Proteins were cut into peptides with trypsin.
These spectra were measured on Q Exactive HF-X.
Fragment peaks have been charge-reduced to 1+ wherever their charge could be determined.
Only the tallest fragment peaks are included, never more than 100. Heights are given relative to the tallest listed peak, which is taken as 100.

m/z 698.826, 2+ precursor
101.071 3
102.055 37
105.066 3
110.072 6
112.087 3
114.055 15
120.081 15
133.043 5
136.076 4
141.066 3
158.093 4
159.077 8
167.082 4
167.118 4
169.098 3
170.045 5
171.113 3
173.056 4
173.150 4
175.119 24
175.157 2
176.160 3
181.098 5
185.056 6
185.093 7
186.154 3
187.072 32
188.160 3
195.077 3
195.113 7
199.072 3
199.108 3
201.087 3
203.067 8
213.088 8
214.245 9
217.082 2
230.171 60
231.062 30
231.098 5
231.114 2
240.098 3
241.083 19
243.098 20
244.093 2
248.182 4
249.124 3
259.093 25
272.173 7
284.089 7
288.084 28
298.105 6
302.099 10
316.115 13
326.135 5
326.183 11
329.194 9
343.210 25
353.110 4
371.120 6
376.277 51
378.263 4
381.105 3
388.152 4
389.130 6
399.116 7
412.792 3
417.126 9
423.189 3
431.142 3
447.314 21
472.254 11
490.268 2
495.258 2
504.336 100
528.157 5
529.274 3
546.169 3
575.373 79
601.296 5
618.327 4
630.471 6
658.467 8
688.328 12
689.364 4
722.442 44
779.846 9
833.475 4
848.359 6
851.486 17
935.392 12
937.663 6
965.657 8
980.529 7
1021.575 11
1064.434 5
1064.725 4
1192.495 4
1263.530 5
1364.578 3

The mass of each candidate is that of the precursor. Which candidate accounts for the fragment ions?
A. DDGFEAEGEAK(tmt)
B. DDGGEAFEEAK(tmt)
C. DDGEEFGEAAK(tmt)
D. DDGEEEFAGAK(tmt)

D

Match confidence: 99%
Matched peaks:
376.277	y1
447.314	y2
504.336	y3
575.373	y4
722.442	y5
851.486	y6
980.529	y7
231.062	b2
288.084	b3
417.126	b4
546.169	b5
833.475	y6-18
399.116	b4-18
528.157	b5-18
203.067	a2
389.130	a4
159.077	internal GE-28
173.056	internal DG
187.072	internal GE
231.098	internal EE-28
241.083	internal EE-18
259.093	internal EE
284.089	internal DGE-18
298.105	internal GEE-18
302.099	internal DGE
316.115	internal GEE
431.142	internal DGEE
102.055	Imm-E
120.081	Imm-F
230.171	tag ion